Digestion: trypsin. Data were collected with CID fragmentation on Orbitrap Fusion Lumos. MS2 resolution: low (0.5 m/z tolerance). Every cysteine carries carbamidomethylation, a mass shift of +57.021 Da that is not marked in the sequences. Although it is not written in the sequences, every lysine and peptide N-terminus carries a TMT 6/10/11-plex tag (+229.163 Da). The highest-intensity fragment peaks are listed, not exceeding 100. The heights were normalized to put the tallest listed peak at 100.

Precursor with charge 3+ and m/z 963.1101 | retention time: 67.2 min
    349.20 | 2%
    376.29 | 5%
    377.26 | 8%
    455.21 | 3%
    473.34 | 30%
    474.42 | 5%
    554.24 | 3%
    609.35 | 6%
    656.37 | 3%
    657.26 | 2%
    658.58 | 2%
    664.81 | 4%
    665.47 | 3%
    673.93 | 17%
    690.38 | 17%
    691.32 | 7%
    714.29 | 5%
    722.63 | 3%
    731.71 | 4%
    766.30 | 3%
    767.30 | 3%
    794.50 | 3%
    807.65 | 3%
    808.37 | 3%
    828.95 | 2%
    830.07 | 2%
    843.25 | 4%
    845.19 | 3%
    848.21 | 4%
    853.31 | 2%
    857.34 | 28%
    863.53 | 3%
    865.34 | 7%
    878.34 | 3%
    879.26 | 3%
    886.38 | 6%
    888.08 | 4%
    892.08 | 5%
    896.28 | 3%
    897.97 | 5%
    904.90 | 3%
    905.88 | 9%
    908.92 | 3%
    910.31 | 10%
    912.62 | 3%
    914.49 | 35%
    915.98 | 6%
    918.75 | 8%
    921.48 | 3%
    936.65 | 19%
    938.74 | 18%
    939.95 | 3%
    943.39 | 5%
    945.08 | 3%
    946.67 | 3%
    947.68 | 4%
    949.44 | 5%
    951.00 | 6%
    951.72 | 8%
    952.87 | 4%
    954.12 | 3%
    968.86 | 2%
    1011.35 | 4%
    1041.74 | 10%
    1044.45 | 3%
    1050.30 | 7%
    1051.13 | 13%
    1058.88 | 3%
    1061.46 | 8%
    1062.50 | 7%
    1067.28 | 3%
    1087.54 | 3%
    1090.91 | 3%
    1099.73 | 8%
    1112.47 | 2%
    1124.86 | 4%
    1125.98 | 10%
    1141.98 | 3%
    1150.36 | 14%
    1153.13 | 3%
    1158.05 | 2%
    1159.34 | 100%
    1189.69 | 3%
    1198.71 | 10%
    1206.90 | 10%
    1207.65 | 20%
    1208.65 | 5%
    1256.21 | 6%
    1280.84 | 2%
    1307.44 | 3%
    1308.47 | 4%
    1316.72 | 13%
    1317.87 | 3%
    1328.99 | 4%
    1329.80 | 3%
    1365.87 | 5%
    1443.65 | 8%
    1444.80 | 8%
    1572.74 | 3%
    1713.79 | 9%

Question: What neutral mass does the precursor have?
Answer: 2886.308 Da. Working: subtract the proton mass 1.00728 from the m/z, then multiply by 3.

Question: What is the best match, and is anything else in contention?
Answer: FPTDYASTSEDEFGSNRNS[+79.9663]PK
Match probability: 95%

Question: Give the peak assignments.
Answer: [(376.29, "y1"), (377.26, "b1"), (473.34, "y2"), (609.35, "y9-98^2"), (656.37, "y4-98"), (664.81, "b10^2"), (673.93, "y10-98^2"), (690.38, "b4"), (691.32, "b4 iso1"), (910.31, "y5"), (938.74, "y14^2"), (1099.73, "y17^2"), (1112.47, "b8"), (1159.34, "b19-98^2"), (1198.71, "y19-18^2"), (1207.65, "y19^2 or b20-98^2"), (1256.21, "y20^2"), (1443.65, "b11"), (1444.80, "b11 iso1"), (1572.74, "b12")]

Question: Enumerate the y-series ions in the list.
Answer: y1, y2, y5, y14, y17 and y20.

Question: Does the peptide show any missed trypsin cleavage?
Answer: No cut occurred after R17, so the count is 1.

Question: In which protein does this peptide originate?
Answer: Centrosomal protein of 170 kDa (CEP170, Q5SW79), residues 1233 to 1253.

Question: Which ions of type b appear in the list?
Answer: b1, b4, b8, b10, b11 and b12.